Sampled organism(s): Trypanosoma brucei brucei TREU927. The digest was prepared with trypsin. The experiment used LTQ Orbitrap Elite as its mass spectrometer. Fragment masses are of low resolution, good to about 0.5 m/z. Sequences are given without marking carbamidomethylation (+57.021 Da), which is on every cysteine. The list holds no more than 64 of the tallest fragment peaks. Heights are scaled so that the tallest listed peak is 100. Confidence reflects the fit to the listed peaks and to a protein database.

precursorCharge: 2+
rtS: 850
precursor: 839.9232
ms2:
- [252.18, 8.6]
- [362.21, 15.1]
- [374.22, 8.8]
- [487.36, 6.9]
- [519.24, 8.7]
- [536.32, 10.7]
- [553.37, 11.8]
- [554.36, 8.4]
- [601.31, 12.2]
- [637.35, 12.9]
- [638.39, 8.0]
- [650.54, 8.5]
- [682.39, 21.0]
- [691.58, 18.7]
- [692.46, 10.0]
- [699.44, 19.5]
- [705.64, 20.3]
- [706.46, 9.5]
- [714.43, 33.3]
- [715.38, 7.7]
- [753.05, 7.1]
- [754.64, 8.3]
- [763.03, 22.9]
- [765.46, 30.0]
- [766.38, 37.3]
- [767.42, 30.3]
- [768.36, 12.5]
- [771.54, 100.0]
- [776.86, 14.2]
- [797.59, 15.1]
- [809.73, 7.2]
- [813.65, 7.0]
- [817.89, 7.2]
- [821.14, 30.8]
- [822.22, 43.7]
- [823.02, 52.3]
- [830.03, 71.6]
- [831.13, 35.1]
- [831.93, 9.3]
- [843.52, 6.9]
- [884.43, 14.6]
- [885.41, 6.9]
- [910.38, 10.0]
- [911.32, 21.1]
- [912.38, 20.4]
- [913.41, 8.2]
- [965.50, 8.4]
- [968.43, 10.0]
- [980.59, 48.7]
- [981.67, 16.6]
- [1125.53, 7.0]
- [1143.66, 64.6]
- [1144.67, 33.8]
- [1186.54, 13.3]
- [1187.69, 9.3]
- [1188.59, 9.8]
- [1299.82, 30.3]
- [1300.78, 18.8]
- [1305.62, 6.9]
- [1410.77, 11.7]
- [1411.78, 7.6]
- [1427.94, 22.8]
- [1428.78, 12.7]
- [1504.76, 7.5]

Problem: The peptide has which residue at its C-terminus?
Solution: R (arginine).

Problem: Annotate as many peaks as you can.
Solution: {"y3": 374.22, "y4": 487.36, "y5": 601.31, "y6": 714.43, "y7": 843.52, "y8": 980.59, "y9": 1143.66, "y11": 1299.82, "y11 2+": 650.54, "y12": 1427.94, "y13 2+": 771.54, "b2": 252.18, "b5": 536.32, "b6": 699.44, "b8": 965.50, "b11": 1305.62, "b13": 1504.76, "b13 2+": 753.05, "y9-H2O": 1125.53, "y12-NH3": 1410.77, "y12-H2O 2+": 705.64, "b3-H2O": 362.21, "b5-NH3": 519.24, "b6-NH3": 682.39, "y6 13C": 715.38, "y8 13C": 981.67, "y9 13C": 1144.67, "y11 13C": 1300.78, "y12-NH3 13C": 1411.78, "y12 13C": 1428.78}

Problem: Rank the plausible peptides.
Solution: HNQGVYHELNLAQR, secure

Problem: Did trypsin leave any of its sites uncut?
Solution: There are none.

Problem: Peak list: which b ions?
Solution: b2, b5, b6, b8, b11 and b13.